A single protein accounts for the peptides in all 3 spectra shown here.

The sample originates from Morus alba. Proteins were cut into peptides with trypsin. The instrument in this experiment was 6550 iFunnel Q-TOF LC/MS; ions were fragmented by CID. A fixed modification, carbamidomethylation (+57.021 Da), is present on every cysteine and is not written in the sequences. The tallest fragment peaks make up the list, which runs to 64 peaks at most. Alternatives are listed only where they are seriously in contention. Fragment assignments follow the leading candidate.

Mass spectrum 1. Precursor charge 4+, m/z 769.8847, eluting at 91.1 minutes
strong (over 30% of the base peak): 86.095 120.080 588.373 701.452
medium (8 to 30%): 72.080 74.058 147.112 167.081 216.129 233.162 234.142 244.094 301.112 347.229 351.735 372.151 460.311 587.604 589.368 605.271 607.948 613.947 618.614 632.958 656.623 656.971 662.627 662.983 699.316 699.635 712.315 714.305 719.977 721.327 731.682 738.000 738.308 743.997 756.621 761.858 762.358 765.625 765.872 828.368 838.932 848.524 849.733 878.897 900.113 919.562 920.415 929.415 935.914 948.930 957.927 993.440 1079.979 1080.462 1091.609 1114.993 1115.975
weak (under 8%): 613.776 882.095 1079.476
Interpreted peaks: 147.112 -> y1+, 74.058 -> y1++, 234.142 -> y2+, 347.229 -> y3+, 460.311 -> y4+, 588.373 -> y6+, 701.452 -> y7+, 848.524 -> y8+, 919.562 -> y9+, 1091.609 -> y11+, 613.776 -> b11++, 721.327 -> b13++, 828.368 -> b15++, 878.897 -> b16++, 929.415 -> b17++, 957.927 -> b18++, 993.440 -> b19++, 662.627 -> b19+++, 1079.476 -> b21++, 719.977 -> b21+++, 1114.993 -> b22++, 216.129 -> y2-H2O+, 712.315 -> b13-H2O++, 761.858 -> b14-H2O++, 762.358 -> b14-NH3++, 920.415 -> b17-H2O++, 948.930 -> b18-H2O++, 765.625 -> precursor-NH3++++, 244.094 -> AGD internal, 301.112 -> GAGD internal, 72.080 -> imm(V), 86.095 -> imm(L/I), 120.080 -> imm(F), 765.872 -> precursor-NH3++++ iso1, 1079.979 -> b21++ iso1
Proposed peptide: DFHGSVEAFHVNTVDTTGAGDAFIGALLSK
Probability: 0.99
Other possibilities: n/a

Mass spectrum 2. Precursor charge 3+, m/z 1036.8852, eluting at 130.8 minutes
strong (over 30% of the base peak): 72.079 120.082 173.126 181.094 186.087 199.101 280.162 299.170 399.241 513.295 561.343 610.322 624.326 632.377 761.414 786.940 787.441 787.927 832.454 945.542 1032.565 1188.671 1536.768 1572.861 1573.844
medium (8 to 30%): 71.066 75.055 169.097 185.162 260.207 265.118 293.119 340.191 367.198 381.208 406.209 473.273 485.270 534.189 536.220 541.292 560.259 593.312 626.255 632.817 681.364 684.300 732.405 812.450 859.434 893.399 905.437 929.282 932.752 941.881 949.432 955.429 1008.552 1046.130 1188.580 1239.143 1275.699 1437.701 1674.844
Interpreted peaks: 561.343 -> y5+, 632.377 -> y6+, 761.414 -> y7+, 381.208 -> y7++, 832.454 -> y8+, 945.542 -> y9+, 473.273 -> y9++, 1032.565 -> y10+, 1188.671 -> y12+, 1275.699 -> y13+, 1572.861 -> y16+, 786.940 -> y16++, 1239.143 -> y24++, 186.087 -> b2+, 299.170 -> b3+, 485.270 -> b5+, 949.432 -> b9+, 1437.701 -> b13+, 1536.768 -> b14+, 169.097 -> AP internal, 72.079 -> imm(V), 120.082 -> imm(F), 787.441 -> y16++ iso1
Proposed peptide: GQIVSFGEMLIDFVPTVSGVSLAEAPGFLK
Probability: 0.99
Other possibilities: n/a

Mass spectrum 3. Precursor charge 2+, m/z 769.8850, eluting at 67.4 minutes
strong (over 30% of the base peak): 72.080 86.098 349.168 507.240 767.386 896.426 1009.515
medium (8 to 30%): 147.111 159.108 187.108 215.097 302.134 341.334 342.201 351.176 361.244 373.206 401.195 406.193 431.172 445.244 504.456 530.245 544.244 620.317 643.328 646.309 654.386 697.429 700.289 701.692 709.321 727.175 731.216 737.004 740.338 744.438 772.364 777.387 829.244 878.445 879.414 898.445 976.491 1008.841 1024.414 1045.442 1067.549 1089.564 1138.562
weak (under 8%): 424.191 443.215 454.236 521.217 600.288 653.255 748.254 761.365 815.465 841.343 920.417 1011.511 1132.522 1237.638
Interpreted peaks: 147.111 -> y1+, 349.168 -> y3+, 406.193 -> y4+, 507.240 -> y5+, 620.317 -> y6+, 767.386 -> y7+, 896.426 -> y8+, 1009.515 -> y9+, 1138.562 -> y10+, 1237.638 -> y11+, 187.108 -> b2+, 302.134 -> b3+, 401.195 -> b4+, 530.245 -> b5+, 643.328 -> b6+, 772.364 -> b7+, 879.414 -> y8-NH3+, 373.206 -> a4+, 761.365 -> precursor-NH3++, 342.201 -> VEL internal, 72.080 -> imm(V), 86.098 -> imm(L/I)
Proposed peptide: VSDVELEFLTGSDK
Probability: 0.99
Other possibilities: n/a

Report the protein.
fructokinase (L484_003616, W9RP12, Morus notabilis).

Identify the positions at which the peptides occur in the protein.
GQIVSFGEMLIDFVPTVSGVSLAEAPGFLK (12-41), VSDVELEFLTGSDK (204-217), DFHGSVEAFHVNTVDTTGAGDAFIGALLSK (249-278).

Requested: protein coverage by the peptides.
A total of 74 of 330 residues (22%).